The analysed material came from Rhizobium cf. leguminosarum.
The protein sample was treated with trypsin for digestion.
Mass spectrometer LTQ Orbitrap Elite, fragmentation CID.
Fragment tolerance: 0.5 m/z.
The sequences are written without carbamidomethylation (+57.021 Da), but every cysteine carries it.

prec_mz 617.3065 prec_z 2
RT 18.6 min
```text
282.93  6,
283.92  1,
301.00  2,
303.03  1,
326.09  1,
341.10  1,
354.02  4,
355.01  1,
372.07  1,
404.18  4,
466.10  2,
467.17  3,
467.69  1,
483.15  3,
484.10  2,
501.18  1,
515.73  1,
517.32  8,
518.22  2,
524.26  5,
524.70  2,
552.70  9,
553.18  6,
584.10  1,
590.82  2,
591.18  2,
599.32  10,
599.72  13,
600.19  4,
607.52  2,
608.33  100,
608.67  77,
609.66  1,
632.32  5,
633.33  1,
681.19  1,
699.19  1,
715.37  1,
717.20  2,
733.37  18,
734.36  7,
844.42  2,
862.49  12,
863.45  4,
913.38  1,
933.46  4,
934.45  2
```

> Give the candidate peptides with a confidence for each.
EGNAETDLTKR (very strong)

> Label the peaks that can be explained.
mz,ion
282.93,b3-H2O
354.02,b4-H2O
404.18,y3
467.17,y8++
483.15,b5-H2O
517.32,y4
518.22,y4 isotope
524.26,y9++
552.70,y10++
608.33,prec-H2O++
632.32,y5
633.33,y5 isotope
733.37,y6
734.36,y6 isotope
862.49,y7
863.45,y7 isotope
933.46,y8
934.45,y8 isotope

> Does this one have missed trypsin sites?
1 altogether: after K10.

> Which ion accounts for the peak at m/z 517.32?
That's y4 at m/z 517.32, in other words the last 4 residues (LTKR), charge 1+.

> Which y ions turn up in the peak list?
y3, y4, y5, y6, y7, y8, y9 and y10.